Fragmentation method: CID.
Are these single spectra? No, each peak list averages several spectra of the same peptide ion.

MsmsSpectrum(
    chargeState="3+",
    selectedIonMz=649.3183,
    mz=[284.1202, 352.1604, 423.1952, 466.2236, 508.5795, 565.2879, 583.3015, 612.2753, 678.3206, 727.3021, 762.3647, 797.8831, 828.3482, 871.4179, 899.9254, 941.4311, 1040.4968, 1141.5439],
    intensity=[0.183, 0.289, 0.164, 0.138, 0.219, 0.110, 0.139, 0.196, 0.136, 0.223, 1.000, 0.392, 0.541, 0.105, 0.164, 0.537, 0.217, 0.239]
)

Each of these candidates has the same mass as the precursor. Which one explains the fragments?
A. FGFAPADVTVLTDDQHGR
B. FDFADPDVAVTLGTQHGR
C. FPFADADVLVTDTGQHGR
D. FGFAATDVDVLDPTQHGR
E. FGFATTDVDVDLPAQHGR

Candidate A, FGFAPADVTVLTDDQHGR.

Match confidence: 99%
Fragment matches: 284.1202: internal PAD; 352.1604: b3; 423.1952: b4; 583.3015: internal PADVTV; 612.2753: y5; 678.3206: y12^2+; 727.3021: y6; 762.3647: y14^2+; 797.8831: y15^2+; 828.3482: y7; 871.4179: y16^2+; 899.9254: y17^2+; 941.4311: y8; 1040.4968: y9; 1141.5439: y10